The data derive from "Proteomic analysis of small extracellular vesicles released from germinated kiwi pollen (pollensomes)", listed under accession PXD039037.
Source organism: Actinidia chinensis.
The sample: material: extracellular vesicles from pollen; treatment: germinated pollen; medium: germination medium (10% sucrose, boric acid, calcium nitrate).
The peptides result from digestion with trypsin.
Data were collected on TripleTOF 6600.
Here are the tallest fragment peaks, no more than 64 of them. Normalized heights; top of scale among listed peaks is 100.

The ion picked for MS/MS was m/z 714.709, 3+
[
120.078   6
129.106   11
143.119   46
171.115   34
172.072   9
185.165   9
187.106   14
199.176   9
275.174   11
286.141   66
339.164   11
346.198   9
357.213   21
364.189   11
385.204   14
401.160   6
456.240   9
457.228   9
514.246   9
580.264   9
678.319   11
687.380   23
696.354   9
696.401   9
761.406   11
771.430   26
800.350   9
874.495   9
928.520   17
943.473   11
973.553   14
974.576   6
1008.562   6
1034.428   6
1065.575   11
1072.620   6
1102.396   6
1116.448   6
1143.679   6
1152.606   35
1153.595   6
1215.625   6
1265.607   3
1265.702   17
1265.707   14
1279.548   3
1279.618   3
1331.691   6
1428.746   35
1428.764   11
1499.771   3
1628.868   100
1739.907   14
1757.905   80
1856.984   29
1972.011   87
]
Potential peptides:
* GLDVESLYISHIQVNQAQK 90%
* GLDVDTLYISHIQVNQAQK 10%
Modified residues: none | Elemental formula: C94H152N26O31 | Calculated mass: 2141.1117 Da | Matched intensity: 70% | Cleavages seen: 12 of 18 | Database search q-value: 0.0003 | Neutral mass: 2141.105 Da
Peak annotations for the first candidate:
  1628.868 y14
  1972.011 y17
  1757.905 y15
  286.141 b3
  143.119 a2
  1152.606 y10
  171.115 b2
  1856.984 y16
  771.430 y13++
  687.380 y6
  357.213 a4
  928.520 y8
  1265.702 y11
  385.204 b4
  1739.907 y15-H2O
  275.174 y2
  364.189 internal SLY
  1065.575 y9
  1428.764 y12
  457.228 internal LDVE
  514.246 b5
  696.354 b7-H2O